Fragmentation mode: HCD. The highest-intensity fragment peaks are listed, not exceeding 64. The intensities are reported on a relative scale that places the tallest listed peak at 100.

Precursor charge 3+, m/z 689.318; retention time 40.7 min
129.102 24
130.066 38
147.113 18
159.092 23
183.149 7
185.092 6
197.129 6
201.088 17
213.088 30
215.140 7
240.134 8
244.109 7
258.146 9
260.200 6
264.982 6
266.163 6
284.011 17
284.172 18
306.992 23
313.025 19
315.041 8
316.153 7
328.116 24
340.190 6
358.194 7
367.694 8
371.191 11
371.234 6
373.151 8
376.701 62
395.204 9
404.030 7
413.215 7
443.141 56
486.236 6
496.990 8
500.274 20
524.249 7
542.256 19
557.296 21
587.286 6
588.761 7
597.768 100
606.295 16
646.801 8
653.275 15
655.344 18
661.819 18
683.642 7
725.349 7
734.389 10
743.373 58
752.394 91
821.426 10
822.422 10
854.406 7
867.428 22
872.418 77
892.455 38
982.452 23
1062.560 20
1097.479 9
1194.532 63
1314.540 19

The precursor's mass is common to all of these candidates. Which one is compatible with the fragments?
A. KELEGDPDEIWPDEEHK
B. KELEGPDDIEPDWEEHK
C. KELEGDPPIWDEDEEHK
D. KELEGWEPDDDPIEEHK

D, namely KELEGWEPDDDPIEEHK. Matches (b and y ions) = 8 for A, 8 for B, 8 for C and 19 for D.

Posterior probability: 99%
Fragment annotation:
- y1-H2O+, 129.102
- y1+, 147.113
- W immonium, 159.092
- internal PD-CO, 185.092
- internal PD, 213.088
- b2-H2O+, 240.134
- internal GW, 244.109
- b2+, 258.146
- y2-H2O+, 266.163
- y2+, 284.172
- internal PDD, 328.116
- internal PIE, 340.190
- y6-H2O++, 367.694
- b3+, 371.234
- internal EGW, 373.151
- y6++, 376.701
- y3-H2O+, 395.204
- y3+, 413.215
- internal PDDD, 443.141
- internal LEGW, 486.236
- b4+, 500.274
- y4-H2O+, 524.249
- y4+, 542.256
- b5+, 557.296
- y10-H2O++, 588.761
- y10++, 597.768
- internal PDDDPI, 653.275
- y5+, 655.344
- precursor-NH3+++, 683.642
- y6-H2O+, 734.389
- b6+, 743.373
- y6+, 752.394
- b7-H2O+, 854.406
- y7+, 867.428
- b7+, 872.418
- y8+, 982.452
- y9+, 1097.479
- y10+, 1194.532
- b11+, 1314.540